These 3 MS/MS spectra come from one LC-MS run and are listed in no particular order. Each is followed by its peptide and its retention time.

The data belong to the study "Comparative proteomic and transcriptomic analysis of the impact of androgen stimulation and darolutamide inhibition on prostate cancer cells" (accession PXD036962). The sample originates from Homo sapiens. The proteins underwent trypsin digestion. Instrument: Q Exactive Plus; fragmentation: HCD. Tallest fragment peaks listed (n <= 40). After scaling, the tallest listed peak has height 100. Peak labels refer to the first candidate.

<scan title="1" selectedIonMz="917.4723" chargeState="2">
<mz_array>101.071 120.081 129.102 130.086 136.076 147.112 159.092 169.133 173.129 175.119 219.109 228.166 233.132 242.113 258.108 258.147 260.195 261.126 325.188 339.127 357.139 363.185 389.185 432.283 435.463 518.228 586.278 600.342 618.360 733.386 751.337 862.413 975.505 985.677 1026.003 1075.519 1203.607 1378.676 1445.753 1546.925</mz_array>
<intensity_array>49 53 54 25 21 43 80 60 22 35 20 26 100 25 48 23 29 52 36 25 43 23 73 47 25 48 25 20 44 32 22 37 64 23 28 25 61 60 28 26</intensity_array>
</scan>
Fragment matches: y1 at 147.112, y2 at 260.195, y4 at 432.283, y5 at 618.360, y6 at 733.386, y8 at 975.505, y12 at 1445.753, b2 at 261.126, b3 at 389.185, b4 at 518.228, y1-H2O at 129.102, y1-NH3 at 130.086, b3-CH4SO at 325.188, a2 at 233.132, QE internal at 258.108, imm. Q at 101.071, imm. W at 159.092
Match: M[+15.9949]LQEIDILEDWTAIK - secure
Recorded at 95.1 min

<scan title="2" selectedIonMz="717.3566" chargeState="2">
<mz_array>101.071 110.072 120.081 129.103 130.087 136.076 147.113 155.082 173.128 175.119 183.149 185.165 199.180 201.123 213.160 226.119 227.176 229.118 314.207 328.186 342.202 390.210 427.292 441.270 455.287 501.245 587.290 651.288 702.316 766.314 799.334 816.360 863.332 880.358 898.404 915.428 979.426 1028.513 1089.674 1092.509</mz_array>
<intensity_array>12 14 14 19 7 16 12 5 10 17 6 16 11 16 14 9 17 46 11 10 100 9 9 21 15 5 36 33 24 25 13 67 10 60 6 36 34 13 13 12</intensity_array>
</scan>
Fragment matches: y1 at 175.119, y3 at 390.210, y6 at 651.288, y7 at 766.314, y8 at 880.358, y9 at 979.426, y10 at 1092.509, b2 at 229.118, b3 at 342.202, b4 at 455.287, y6-CH4SO at 587.290, y7-CH4SO at 702.316, y8-CH4SO at 816.360, y8-NH3 at 863.332, y9-CH4SO at 915.428, y10-CH4SO at 1028.513, a2 at 201.123, a3 at 314.207, a4 at 427.292, LV-CO internal at 185.165, IL-CO internal at 199.180, LV internal at 213.160, IL internal at 227.176, DILV internal at 441.270, imm. Q at 101.071
Match: IDILVNN[+0.9840]GGM[+15.9949]SQR - secure
Recorded at 51.1 min

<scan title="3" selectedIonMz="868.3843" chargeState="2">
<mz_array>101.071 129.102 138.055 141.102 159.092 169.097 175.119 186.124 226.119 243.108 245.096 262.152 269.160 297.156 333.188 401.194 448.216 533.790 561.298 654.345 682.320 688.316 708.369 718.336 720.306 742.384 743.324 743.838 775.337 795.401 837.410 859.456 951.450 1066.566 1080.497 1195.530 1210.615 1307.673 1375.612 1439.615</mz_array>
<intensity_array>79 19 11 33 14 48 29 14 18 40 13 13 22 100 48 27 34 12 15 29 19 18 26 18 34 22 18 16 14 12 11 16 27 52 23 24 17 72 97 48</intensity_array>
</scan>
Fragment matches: y1 at 175.119, y2 at 262.152, y3 at 333.188, y4 at 448.216, y5 at 561.298, y6 at 708.369, y7 at 837.410, y8 at 951.450, y9 at 1080.497, y10 at 1195.530, y12 at 1439.615, y12^2+ at 720.306, b2 at 169.097, b3 at 297.156, y12-CH4SO at 1375.612, y13-H2O^2+ at 775.337, a2 at 141.102, a3 at 269.160, QP internal at 226.119, PM[+15.9949] internal at 245.096, imm. Q at 101.071
Match: PAQPM[+15.9949]DENEFIDASR - secure
Recorded at 46.6 min